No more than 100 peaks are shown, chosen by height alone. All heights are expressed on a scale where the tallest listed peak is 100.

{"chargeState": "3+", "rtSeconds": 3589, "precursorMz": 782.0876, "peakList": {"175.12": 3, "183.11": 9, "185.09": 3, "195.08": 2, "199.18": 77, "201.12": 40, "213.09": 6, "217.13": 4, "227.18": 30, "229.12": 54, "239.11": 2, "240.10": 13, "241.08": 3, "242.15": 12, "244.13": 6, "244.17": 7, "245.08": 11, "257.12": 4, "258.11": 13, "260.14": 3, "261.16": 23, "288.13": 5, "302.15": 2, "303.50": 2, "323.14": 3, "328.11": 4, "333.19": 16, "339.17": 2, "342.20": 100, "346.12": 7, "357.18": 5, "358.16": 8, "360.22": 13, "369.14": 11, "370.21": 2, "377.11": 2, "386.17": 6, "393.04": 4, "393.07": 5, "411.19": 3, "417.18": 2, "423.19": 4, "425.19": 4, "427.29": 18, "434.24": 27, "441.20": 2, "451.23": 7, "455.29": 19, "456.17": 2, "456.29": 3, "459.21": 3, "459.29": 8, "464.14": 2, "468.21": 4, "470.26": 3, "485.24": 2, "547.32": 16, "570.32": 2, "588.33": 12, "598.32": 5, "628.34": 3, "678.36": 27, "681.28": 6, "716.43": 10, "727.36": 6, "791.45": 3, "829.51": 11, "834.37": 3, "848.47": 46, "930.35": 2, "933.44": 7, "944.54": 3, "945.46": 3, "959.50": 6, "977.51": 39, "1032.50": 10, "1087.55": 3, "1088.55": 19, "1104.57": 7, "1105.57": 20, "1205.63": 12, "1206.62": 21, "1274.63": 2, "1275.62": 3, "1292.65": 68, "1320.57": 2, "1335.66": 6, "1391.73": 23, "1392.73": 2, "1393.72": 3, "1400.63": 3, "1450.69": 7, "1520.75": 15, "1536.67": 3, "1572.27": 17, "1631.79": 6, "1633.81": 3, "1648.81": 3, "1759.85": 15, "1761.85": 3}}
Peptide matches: {"LIDIIQQEVSTC(cam)DLKEVVNK": 0.99}
Formula: C101H174N26O35S; Error: +2.3 ppm; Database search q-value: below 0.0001; Organism: Schistosoma mansoni; Measured neutral mass: 2343.241 Da; Order taken from the database: I5-Q6, N19-K20
Identified fragments:
a2	199.18
int. ID-CO	201.12
b2	227.18
int. ID	229.12
int. QE-H2O	240.10
int. IQ	242.15
y2-NH3	244.13
int. QQ	257.12
int. QE	258.11
y2	261.16
int. QEV-H2O	339.17
b3	342.20
int. QEV	357.18
y3	360.22
int. IQQ	370.21
int. TC(cam)D	377.11
int. QQE	386.17
a4	427.29
b4	455.29
b4 isotope	456.29
y4	459.29
int. STC(cam)D	464.14
int. DIIQ	470.26
int. QQEV	485.24
y5-H2O	570.32
y5	588.33
y6	716.43
y7	829.51
y8	944.54
y9-NH3	1087.55
y9	1104.57
y10	1205.63
y11-H2O	1274.63
y11-NH3	1275.62
y11	1292.65
y12	1391.73
y12 isotope	1392.73
y12 2nd isotope	1393.72
y13	1520.75
y14-NH3	1631.79
y14	1648.81
y15-NH3	1759.85

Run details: The sample was sourced from Schistosoma mansoni. Sample conditions: material: esophageal fragment; time: adult, 45 days after mouse infection. Protease used: trypsin.